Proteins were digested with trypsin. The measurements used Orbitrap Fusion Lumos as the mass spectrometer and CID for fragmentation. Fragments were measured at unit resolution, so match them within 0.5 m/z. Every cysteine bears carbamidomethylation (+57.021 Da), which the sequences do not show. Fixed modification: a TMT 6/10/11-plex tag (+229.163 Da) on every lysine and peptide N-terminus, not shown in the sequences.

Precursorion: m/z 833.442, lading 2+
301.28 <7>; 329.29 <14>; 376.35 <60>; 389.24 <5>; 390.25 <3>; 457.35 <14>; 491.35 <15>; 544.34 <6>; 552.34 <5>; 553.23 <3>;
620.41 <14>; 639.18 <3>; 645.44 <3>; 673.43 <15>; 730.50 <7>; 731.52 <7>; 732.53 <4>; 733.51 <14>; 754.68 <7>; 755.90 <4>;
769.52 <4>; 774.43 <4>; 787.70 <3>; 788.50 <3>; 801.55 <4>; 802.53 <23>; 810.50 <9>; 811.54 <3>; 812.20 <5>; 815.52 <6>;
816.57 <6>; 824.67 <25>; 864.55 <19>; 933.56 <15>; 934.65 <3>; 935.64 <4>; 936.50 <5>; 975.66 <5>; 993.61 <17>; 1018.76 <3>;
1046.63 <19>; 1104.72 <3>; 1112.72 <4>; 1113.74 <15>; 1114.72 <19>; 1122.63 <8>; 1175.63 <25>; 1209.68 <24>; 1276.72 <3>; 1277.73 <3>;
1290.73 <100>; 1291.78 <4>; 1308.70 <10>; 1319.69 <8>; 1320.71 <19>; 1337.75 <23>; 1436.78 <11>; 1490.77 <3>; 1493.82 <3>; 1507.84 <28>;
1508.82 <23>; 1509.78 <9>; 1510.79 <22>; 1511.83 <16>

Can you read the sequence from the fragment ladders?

Taking the precursor at m/z 833.442 with its charge of 2+, we get a neutral mass of 1664.869 Da.

y ladder from the C-terminus, baseline water + proton = 19.018:
y1 376.35: +357.33 = K(+229.16)
y2 491.35: +115.00 = D
y3 620.41: +129.06 = E
y4 733.51: +113.10 = L/I
y5 864.55: +131.04 = M
y6 993.61: +129.06 = E
y7 1122.63: +129.02 = E
y8 1209.68: +87.05 = S
y9 1337.75: +128.07 = Q
Last y -> MH+ (whole peptide): 328.13 = V with the terminal +229.16

b-ion series, N-terminus onward, starting at 1.007 (a proton):
b1 329.29: +328.28 = V with the terminal +229.16
b2 457.35: +128.06 = Q
b3 544.34: +86.99 = S
b4 673.43: +129.09 = E
b5 802.53: +129.10 = E
b6 933.56: +131.03 = M
b7 1046.63: +113.07 = L/I
b8 1175.63: +129.00 = E
b9 1290.73: +115.10 = D
Final b -> MH+ less water: 357.14 = K(+229.16)

With a calculated mass of 1664.870 Da, VQSEEMLEDK is the matched peptide. The masses do not tell L from I, so that choice is not read from the ladders.

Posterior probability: 0.99
Identified fragments: {"301.28": "a1", "329.29": "b1", "376.35": "y1", "457.35": "b2", "491.35": "y2", "544.34": "b3", "620.41": "y3", "645.44": "a4", "673.43": "b4", "733.51": "y4", "774.43": "a5", "802.53": "b5", "824.67": "precursor-18(2+)", "864.55": "y5", "933.56": "b6", "934.65": "b6 isotope", "975.66": "y6-18", "993.61": "y6", "1046.63": "b7", "1104.72": "y7-18", "1122.63": "y7", "1175.63": "b8", "1209.68": "y8", "1290.73": "b9", "1291.78": "b9 isotope", "1319.69": "y9-18", "1320.71": "y9-17", "1337.75": "y9"}